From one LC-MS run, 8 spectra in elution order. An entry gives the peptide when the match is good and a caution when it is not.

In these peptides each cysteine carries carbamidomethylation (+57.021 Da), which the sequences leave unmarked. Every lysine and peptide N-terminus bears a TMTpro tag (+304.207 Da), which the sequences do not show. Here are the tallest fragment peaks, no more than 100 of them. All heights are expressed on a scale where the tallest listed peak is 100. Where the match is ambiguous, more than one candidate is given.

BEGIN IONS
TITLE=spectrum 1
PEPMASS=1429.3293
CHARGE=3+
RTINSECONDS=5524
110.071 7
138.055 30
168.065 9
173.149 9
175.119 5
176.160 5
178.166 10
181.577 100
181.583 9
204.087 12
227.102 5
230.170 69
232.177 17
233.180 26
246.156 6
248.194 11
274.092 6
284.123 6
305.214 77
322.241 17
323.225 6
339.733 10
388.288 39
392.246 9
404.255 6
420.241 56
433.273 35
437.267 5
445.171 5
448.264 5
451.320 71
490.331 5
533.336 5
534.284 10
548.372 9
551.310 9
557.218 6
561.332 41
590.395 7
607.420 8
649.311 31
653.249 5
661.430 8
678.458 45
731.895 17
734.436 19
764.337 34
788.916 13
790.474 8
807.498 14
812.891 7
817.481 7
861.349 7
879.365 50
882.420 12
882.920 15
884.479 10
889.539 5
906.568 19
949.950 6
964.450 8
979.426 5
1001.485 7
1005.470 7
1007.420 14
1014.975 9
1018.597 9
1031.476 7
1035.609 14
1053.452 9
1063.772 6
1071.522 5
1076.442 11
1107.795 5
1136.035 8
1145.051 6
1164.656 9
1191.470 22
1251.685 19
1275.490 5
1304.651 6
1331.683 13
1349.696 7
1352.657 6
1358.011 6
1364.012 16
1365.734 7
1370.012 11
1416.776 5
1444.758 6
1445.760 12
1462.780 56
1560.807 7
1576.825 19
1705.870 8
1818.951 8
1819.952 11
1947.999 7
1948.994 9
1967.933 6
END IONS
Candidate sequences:
- DNDDDQS(+79.97)DKGTY(+79.97)TIELENPNSEEVEARK with an M+2 precursor, weak, 40%
- DNDDDQS(+79.97)DKGT(+79.97)YTIELENPNSEEVEARK with an M+2 precursor, very weak, 30%
- DNDDDQS(+79.97)DKGTYT(+79.97)IELENPNSEEVEARK with an M+2 precursor, very weak, 20%
Identified fragments, assuming the first: 451.320 = y1, 607.420 = y2, 678.458 = y3, 339.733 = y3++, 807.498 = y4, 404.255 = y4++, 906.568 = y5, 1035.609 = y6, 1164.656 = y7, 1251.685 = y8, 1365.734 = y9, 1462.780 = y10, 731.895 = y10++, 1576.825 = y11, 788.916 = y11++, 1705.870 = y12, 1818.951 = y13, 1947.999 = y14, 420.241 = b1, 534.284 = b2, 649.311 = b3, 764.337 = b4, 879.365 = b5, 1007.420 = b6, 590.395 = y2-NH3, 661.430 = y3-NH3, 790.474 = y4-NH3, 889.539 = y5-NH3, 1444.758 = y10-H2O, 1445.760 = y10-NH3, 861.349 = b5-H2O, 1076.442 = b7-H3PO4, 1191.470 = b8-H3PO4, 392.246 = a1, 979.426 = a6, 490.331 = internal-KG, 557.218 = internal-PNSEE, 305.214 = intact tag, 1819.952 = y13 iso1, 1948.994 = y14 iso1

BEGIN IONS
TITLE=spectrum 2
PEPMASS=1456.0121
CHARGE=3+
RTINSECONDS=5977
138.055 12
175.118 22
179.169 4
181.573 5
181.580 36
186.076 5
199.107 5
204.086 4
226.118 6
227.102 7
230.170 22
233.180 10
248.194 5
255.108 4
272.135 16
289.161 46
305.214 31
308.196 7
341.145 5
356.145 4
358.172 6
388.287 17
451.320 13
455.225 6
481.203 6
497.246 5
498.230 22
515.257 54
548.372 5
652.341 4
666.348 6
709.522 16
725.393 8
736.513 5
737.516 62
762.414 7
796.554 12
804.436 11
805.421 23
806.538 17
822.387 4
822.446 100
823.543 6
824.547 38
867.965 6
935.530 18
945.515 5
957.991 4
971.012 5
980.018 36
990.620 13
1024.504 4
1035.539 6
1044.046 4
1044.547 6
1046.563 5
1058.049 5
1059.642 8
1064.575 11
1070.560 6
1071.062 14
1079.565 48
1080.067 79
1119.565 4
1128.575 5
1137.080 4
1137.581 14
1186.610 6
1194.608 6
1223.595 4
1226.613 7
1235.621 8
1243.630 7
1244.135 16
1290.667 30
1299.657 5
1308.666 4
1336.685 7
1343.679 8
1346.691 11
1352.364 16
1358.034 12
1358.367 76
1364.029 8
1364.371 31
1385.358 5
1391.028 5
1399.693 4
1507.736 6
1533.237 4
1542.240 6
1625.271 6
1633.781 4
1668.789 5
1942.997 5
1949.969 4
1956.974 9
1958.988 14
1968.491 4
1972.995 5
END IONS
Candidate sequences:
- KSPS(+79.97)S(+79.97)ES(+79.97)EAENVDAQPQSTVRPEEIPPIPENR, moderate, 70%
- KS(+79.97)PSS(+79.97)ES(+79.97)EAENVDAQPQSTVRPEEIPPIPENR, very weak, 15%
- KS(+79.97)PS(+79.97)S(+79.97)ESEAENVDAQPQSTVRPEEIPPIPENR, very weak, 5%
Identified fragments, assuming the first: 175.118 = y1, 289.161 = y2, 515.257 = y4, 725.393 = y6, 822.446 = y7, 935.530 = y8, 1064.575 = y9, 1290.667 = y11, 980.018 = y17++, 1044.046 = y18++, 1079.565 = y19++, 1137.080 = y20++, 1186.610 = y21++, 1243.630 = y22++, 1343.679 = y24++, 737.516 = b1, 824.547 = b2, 272.135 = y2-NH3, 497.246 = y4-H2O, 498.230 = y4-NH3, 804.436 = y7-H2O, 805.421 = y7-NH3, 1046.563 = y9-H2O, 971.012 = y17-H2O++, 1035.539 = y18-NH3++, 1070.560 = y19-H2O++, 1128.575 = y20-NH3++, 1399.693 = y25-NH3++, 806.538 = b2-H2O, 990.620 = b4-H3PO4, 709.522 = a1, 796.554 = a2, 199.107 = internal-PE-CO, 226.118 = internal-QP, 227.102 = internal-PE, 308.196 = internal-IPP, 341.145 = internal-PEN, 356.145 = internal-PEE, 305.214 = intact tag, 1044.547 = y18++ iso1, 1071.062 = y19-H2O++ iso1, 1080.067 = y19++ iso1, 1244.135 = y22++ iso1

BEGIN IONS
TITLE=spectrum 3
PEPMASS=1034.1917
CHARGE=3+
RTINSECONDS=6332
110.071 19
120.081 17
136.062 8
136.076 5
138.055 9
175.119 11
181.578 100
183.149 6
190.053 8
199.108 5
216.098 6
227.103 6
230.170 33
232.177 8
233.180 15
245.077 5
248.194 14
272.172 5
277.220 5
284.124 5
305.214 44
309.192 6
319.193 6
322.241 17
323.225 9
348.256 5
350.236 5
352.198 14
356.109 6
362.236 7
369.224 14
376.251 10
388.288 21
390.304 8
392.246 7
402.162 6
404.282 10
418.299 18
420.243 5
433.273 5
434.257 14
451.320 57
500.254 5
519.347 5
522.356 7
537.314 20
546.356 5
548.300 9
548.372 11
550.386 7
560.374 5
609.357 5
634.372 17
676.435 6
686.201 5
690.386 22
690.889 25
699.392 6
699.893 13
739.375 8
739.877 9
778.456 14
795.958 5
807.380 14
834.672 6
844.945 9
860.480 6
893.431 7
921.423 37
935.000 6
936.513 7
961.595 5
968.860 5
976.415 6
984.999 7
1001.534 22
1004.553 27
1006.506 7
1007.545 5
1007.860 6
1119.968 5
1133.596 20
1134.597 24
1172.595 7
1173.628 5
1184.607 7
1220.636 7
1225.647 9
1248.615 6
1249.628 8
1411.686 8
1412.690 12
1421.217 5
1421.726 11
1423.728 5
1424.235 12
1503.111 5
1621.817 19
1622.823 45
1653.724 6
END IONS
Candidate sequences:
- LTDS(+79.97)KEDPIYDEPEGLAPAPPR with an M+2 precursor, strong, 95%
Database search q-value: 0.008
Identified fragments: 175.119 = y1, 272.172 = y2, 369.224 = y3, 537.314 = y5, 778.456 = y8, 1004.553 = y10, 1133.596 = y11, 1248.615 = y12, 1411.686 = y13, 1621.817 = y15, 418.299 = b1, 519.347 = b2, 634.372 = b3, 739.375 = b7++, 352.198 = y3-NH3, 690.386 = b7-H3PO4++, 390.304 = a1, 284.124 = internal-PEG, 136.076 = imm(Y), 305.214 = intact tag, 690.889 = b7-H3PO4++ iso1, 739.877 = b7++ iso1, 1134.597 = y11 iso1, 1249.628 = y12 iso1, 1412.690 = y13 iso1, 1622.823 = y15 iso1

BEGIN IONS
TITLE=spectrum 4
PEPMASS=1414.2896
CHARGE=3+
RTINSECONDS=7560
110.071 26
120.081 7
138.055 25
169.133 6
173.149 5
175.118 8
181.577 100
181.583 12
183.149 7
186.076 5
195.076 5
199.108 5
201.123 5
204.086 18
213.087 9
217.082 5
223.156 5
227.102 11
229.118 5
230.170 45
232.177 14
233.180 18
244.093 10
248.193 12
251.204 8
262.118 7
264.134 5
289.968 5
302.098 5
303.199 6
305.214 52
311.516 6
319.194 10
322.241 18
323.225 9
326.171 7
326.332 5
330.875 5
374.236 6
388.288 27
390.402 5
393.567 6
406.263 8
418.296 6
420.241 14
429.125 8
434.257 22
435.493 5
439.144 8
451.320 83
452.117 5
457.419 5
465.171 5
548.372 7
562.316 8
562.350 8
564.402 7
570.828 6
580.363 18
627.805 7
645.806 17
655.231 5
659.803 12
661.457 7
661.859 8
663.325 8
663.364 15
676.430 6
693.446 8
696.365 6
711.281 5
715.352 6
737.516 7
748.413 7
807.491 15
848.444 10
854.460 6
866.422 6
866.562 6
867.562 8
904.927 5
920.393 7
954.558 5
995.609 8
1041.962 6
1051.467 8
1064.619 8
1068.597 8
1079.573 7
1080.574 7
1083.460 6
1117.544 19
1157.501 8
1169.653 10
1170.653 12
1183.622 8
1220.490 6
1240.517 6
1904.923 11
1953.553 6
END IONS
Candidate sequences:
- EQTGQM(+15.99)ADHLEGLS(+79.97)S(+79.97)DDEETSTDITNFNLEK with an M+2 precursor, very weak, 15%
- EQTGQM(+15.99)ADHLEGLSS(+79.97)DDEETS(+79.97)TDITNFNLEK with an M+2 precursor, very weak, 10%
- EQTGQM(+15.99)ADHLEGLSSDDEETS(+79.97)T(+79.97)DITNFNLEK with an M+2 precursor, very weak, 10%
- EQTGQM(+15.99)ADHLEGLS(+79.97)SDDEETS(+79.97)TDITNFNLEK with an M+2 precursor, very weak, 10%
- other, weak, 55%
Identified fragments, assuming the first: 451.320 = y1, 580.363 = y2, 693.446 = y3, 807.491 = y4, 954.558 = y5, 1068.597 = y6, 1169.653 = y7, 434.257 = b1, 562.316 = b2, 663.364 = b3, 848.444 = b5, 659.803 = b9++, 562.350 = y2-H2O, 1117.544 = b8-CH4SO, 406.263 = a1, 110.071 = imm(H), 120.081 = imm(F), 305.214 = intact tag, 1170.653 = y7 iso1

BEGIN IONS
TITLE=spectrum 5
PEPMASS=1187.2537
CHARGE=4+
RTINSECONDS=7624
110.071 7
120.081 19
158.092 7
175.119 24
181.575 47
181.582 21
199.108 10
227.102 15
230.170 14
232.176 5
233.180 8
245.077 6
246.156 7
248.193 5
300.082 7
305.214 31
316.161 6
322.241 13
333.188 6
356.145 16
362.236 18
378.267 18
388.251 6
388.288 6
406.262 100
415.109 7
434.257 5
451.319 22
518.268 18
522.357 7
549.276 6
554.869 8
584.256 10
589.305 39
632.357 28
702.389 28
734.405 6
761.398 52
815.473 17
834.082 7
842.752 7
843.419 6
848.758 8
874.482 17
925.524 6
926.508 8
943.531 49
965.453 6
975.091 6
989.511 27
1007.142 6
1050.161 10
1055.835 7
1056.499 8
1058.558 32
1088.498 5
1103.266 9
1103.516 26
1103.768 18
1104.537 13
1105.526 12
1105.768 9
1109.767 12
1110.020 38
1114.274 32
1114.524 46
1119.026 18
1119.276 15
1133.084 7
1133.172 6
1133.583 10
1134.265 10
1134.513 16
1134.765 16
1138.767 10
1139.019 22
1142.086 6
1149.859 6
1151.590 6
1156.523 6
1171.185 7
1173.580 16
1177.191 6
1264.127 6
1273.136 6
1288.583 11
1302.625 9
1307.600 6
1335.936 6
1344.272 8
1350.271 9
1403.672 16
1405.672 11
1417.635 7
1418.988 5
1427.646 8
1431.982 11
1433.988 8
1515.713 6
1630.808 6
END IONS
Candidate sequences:
- TPEELDDS(+79.97)DFETEDFDVRS(+79.97)RTS(+79.97)VQTEDDQLIAGQSAR, very weak, 25%
- TPEELDDS(+79.97)DFET(+79.97)EDFDVRSRTS(+79.97)VQTEDDQLIAGQSAR, very weak, 10%
- TPEELDDS(+79.97)DFETEDFDVRSRT(+79.97)S(+79.97)VQTEDDQLIAGQSAR, very weak, 10%
- TPEELDDS(+79.97)DFET(+79.97)EDFDVRS(+79.97)RTSVQTEDDQLIAGQSAR, very weak, 10%
- other, weak, 45%
Identified fragments, assuming the first: 175.119 = y1, 246.156 = y2, 333.188 = y3, 518.268 = y5, 589.305 = y6, 702.389 = y7, 815.473 = y8, 943.531 = y9, 1058.558 = y10, 1173.580 = y11, 1302.625 = y12, 1403.672 = y13, 1630.808 = y15, 406.262 = b1, 632.357 = b3, 761.398 = b4, 874.482 = b5, 989.511 = b6, 1104.537 = b7, 158.092 = y1-NH3, 316.161 = y3-NH3, 925.524 = y9-H2O, 926.508 = y9-NH3, 1288.583 = b9-H3PO4, 378.267 = a1, 199.108 = internal-PE-CO, 227.102 = internal-PE, 245.077 = internal-ED, 356.145 = internal-PEE, 584.256 = internal-PEELD, 120.081 = imm(F), 305.214 = intact tag

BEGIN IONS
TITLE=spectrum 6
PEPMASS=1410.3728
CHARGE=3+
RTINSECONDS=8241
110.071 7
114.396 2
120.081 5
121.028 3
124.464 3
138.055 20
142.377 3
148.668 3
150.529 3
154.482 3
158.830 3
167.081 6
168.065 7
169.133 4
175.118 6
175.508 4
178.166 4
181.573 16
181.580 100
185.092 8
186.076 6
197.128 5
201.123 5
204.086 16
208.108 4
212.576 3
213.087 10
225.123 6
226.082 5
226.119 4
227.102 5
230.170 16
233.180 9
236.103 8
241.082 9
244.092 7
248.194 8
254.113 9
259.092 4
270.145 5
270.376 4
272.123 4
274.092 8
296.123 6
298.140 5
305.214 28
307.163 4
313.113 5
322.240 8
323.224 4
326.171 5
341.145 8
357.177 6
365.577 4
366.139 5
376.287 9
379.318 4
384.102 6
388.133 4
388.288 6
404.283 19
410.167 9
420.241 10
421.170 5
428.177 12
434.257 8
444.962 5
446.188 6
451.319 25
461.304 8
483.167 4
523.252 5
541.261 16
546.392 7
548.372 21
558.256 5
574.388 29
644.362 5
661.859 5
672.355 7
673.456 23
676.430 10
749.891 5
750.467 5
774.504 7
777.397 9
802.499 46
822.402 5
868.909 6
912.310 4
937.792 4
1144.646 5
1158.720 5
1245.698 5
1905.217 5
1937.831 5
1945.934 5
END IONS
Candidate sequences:
- VGIVEPSSATSGDSDDAAPSSSSILSSTPPSASTSPAAK with an M+2 precursor, weak, 60%
- other, weak, 40%
Identified fragments: 451.319 = y1, 404.283 = b1, 461.304 = b2, 574.388 = b3, 673.456 = b4, 802.499 = b5, 1144.646 = b9, 1245.698 = b10, 1945.934 = b18-H2O, 376.287 = a1, 546.392 = a3, 774.504 = a5, 254.113 = internal-PSS-H2O, 272.123 = internal-PSS, 326.171 = internal-VEP, 357.177 = internal-TSPA, 446.188 = internal-PSSSS, 541.261 = internal-PPSAST, 305.214 = intact tag

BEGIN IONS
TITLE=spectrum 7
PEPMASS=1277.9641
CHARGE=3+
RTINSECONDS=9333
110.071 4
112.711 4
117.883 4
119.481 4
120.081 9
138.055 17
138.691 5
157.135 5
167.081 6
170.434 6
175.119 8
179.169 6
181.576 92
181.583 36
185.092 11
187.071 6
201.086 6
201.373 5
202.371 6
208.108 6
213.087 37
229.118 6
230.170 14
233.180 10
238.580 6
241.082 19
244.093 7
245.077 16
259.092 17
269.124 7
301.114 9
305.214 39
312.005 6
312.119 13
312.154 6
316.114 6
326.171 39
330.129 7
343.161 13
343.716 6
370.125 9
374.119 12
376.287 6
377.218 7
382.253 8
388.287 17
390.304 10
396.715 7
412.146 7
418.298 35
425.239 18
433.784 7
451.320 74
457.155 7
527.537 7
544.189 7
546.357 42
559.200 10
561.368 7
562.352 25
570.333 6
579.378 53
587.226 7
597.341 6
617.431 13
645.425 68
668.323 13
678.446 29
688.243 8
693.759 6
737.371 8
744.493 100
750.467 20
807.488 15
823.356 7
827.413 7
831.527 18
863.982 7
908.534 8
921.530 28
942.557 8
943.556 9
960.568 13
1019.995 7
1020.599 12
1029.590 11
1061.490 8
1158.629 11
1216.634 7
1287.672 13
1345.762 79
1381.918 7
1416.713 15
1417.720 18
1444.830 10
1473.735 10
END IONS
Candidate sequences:
- LQVVSES(+79.97)EEEGGADEEEALVPDIVNEVQK with an M+2 precursor, very strong, 99%
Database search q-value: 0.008
Identified fragments: 451.320 = y1, 579.378 = y2, 678.446 = y3, 807.488 = y4, 921.530 = y5, 1020.599 = y6, 1345.762 = y9, 1444.830 = y10, 418.298 = b1, 546.357 = b2, 645.425 = b3, 744.493 = b4, 831.527 = b5, 960.568 = b6, 561.368 = y2-H2O, 562.352 = y2-NH3, 942.557 = b6-H2O, 1029.590 = b7-H3PO4, 1158.629 = b8-H3PO4, 1287.672 = b9-H3PO4, 1416.713 = b10-H3PO4, 1473.735 = b11-H3PO4, 390.304 = a1, 617.431 = a3, 185.092 = internal-PD-CO, 187.071 = internal-EG, 201.086 = internal-EA, 213.087 = internal-PD, 229.118 = internal-DI, 241.082 = internal-EE-H2O, 244.093 = internal-NE, 245.077 = internal-DE, 259.092 = internal-EE, 301.114 = internal-GGAD, 312.119 = internal-EEA-H2O, 312.154 = internal-VPD, 316.114 = internal-EEG, 326.171 = internal-PDI, 330.129 = internal-EEA, 343.161 = internal-VNE, 374.119 = internal-DEE, 425.239 = internal-LVPD, 668.323 = internal-PDIVNE, 305.214 = intact tag, 943.556 = b6-H2O iso1, 1417.720 = b10-H3PO4 iso1

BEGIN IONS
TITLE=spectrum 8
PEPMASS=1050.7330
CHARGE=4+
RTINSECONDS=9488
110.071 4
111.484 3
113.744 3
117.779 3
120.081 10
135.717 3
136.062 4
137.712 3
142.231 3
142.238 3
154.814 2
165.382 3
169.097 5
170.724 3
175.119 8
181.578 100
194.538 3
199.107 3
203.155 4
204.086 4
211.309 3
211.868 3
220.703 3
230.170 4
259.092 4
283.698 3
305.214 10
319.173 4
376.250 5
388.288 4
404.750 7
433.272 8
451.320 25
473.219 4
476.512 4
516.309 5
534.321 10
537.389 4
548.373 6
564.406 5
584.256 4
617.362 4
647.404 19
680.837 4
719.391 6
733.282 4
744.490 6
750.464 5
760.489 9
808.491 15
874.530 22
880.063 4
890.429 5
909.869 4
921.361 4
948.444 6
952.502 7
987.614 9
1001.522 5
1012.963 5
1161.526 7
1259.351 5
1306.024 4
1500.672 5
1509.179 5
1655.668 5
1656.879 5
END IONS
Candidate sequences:
- QTLINIPALNDS(+79.97)DS(+79.97)EVEDISEIESNRSFSPEER with an M+2 precursor, weak, 55%
- QTLINIPALNDSDSEVEDISEIESNRS(+79.97)FS(+79.97)PEER with an M+2 precursor, very weak, 5%
- other, weak, 40%
Identified fragments, assuming the first: 175.119 = y1, 890.429 = y15++, 433.272 = b1, 534.321 = b2, 647.404 = b3, 760.489 = b4, 874.530 = b5, 987.614 = b6, 516.309 = b2-H2O, 120.081 = imm(F), 305.214 = intact tag

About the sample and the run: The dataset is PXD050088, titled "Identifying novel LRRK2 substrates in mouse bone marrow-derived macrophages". Material from Mus musculus was analysed. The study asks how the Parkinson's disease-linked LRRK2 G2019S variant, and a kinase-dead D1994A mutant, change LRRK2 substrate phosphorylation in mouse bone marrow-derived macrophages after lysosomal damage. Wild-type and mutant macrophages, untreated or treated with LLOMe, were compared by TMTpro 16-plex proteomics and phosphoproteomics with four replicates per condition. Sample conditions: material: bone marrow-derived macrophages. Peptides were produced with trypsin as the protease. Instrument used: Orbitrap Eclipse. Fragmentation used: HCD.